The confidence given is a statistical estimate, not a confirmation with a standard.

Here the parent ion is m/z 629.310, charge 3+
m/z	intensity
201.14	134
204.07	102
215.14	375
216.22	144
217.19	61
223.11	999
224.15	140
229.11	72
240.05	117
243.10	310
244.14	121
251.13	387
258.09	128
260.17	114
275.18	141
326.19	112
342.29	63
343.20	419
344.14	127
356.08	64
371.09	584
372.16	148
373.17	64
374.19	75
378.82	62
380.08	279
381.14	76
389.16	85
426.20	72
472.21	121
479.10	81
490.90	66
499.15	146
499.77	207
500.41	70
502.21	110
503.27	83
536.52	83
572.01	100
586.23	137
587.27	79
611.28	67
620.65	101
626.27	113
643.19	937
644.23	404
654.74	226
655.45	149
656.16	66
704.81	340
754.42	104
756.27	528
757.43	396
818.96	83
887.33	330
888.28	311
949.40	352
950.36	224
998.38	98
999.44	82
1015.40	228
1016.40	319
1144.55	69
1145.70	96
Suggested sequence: SYEVVGSSKPYGEEVAGK
Confidence: firm, 99%
Modifications: none
Calculated monoisotopic mass: 1884.9105 Da
Matched intensity: 29%
Cleavages seen: 10 of 17
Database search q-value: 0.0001
Protein: Sensor histidine kinase WalK (walK, Q45614)
Residues: 99-116
Organism: Bacillus subtilis
Order not shown by the fragments: S1-Y2, S8-K9, P10-E14, G17-K18
Fragment assignments: a2 223.11, b2 251.13, y9 949.40, y14++ 704.81, b3 380.08, y13++ 654.74, y9 13C 950.36, y3 275.18, y3-NH3 258.09, y12++ 626.27, y2 204.07, y11+++ 389.16, b4 479.10, b3 13C 381.14, y4 374.19, y4-H2O 356.08

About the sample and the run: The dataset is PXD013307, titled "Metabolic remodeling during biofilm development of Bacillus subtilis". Sample source (organism): Bacillus subtilis subsp. subtilis NCIB 3610 = ATCC 6051 = DSM 10. Sample details: strain: NCIB 3610; material: pellicle biofilm cells; time: 28 h. The proteins were cleaved with trypsin. Method used for fragmentation: HCD. Low-resolution MS/MS; allow 0.5 m/z on fragment masses.